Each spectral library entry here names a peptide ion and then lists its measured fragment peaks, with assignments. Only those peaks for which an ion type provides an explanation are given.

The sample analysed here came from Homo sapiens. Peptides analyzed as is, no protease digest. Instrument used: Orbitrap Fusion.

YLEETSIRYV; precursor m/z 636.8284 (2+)
136.076; 13 <immonium Y> / 249.160; 7 <a2> / 277.155; 5 <b2> / 406.199; 2 <b3> / 437.252; 2 <y3> / 550.337; 2 <y4>
738.417; 10 <y6> / 867.459; 8 <y7> / 978.496; 4 <y8-H2O> / 992.502; 2 <b8> / 996.502; 22 <y8> / 1109.588; 3 <y9>
1272.650; 100 <prec>
Confidence: confident, 99%